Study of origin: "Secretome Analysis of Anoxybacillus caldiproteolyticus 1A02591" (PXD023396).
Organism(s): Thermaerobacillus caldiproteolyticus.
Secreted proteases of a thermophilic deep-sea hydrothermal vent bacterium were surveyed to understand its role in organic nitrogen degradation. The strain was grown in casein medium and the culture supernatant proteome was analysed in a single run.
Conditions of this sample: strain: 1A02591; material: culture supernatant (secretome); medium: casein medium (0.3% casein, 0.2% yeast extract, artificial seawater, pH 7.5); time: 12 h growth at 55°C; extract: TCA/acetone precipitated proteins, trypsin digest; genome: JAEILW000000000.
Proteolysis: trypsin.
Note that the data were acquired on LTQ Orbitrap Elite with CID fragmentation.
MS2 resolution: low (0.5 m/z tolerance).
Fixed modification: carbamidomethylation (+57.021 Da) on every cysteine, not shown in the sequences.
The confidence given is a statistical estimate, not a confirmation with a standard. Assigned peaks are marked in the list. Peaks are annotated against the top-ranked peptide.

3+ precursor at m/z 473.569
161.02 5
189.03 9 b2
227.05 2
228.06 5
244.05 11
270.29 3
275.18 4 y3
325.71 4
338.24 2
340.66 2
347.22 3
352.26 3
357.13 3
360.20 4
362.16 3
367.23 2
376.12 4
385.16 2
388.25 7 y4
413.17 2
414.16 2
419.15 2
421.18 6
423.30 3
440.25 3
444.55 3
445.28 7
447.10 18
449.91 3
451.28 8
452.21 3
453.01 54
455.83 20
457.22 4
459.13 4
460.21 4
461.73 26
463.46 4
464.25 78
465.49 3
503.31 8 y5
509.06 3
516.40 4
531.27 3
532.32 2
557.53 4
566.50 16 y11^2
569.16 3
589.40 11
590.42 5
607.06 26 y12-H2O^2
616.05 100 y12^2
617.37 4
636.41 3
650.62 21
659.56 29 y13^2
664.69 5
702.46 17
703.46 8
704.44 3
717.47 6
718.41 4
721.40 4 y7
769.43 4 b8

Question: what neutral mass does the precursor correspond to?
From (m/z − 1.00728) × 3 we get 1417.685 Da.

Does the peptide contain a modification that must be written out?
None.

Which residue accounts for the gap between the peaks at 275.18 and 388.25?
The peaks are 113.07 apart, matching leucine or isoleucine (L/I) with residue mass 113.08.

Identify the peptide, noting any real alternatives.
1. TSVDHGTAFDIAGK (very high)